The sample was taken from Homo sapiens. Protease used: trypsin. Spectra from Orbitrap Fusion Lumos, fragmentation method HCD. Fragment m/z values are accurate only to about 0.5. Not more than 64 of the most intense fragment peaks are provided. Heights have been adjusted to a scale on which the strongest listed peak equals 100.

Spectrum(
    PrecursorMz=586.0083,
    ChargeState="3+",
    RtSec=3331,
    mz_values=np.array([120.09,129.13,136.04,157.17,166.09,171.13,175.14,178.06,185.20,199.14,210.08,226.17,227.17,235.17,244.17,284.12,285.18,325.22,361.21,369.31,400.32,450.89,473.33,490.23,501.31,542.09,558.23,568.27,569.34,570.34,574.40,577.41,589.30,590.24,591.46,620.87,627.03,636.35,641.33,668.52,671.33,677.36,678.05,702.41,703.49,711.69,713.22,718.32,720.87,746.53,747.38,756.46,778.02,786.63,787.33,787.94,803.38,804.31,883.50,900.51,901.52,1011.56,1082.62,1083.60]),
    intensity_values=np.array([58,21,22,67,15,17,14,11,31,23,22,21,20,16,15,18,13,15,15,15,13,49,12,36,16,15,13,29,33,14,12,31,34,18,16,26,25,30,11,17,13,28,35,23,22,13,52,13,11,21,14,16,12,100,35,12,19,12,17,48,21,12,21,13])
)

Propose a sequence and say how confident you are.
AIFATAVAQELLQRPK
Assignment confidence: high

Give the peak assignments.
120.09 imm F, 129.13 y1-H2O, 157.17 a2, 185.20 b2, 226.17 y2-H2O, 244.17 y2, 400.32 y3, 542.09 y9++, 627.03 y11++, 641.33 y5, 677.36 y12++, 713.22 y13++, 786.63 y14++, 883.50 y7, 1011.56 y8, 1082.62 y9, 1083.60 y9 M+1

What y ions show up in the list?
y2, y3, y5, y7, y8, y9, y11, y12, y13 and y14.

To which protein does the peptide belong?
Transmembrane protein 132D (TMEM132D, Q14C87), residues 689 to 704.